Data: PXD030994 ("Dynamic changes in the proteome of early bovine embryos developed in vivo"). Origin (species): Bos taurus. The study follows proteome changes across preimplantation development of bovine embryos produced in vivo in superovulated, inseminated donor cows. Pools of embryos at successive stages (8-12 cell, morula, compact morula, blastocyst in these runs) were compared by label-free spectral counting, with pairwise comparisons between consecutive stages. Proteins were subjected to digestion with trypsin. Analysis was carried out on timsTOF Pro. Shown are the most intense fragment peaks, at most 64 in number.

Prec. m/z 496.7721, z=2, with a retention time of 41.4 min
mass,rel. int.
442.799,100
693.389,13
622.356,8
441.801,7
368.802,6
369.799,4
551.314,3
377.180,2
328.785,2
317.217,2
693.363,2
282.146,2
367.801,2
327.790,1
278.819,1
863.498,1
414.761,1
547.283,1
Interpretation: EGIAASFAVK 0.99
Modifications: none
Elemental formula: C45H73N11O14
Calculated monoisotopic mass: 991.5338 Da
Precursor error: -4.2 ppm
Share of listed intensity explained: 18%
Bond coverage: 5 of 9
From protein: eIF5-mimic protein 1 (BZW2, A0AAA9RSW0)
Protein's organism: Bos taurus
Ions assigned: {"282.15": "b3-H2O", "317.22": "y3", "551.31": "y5", "622.36": "y6", "693.39": "y7", "863.50": "y9"}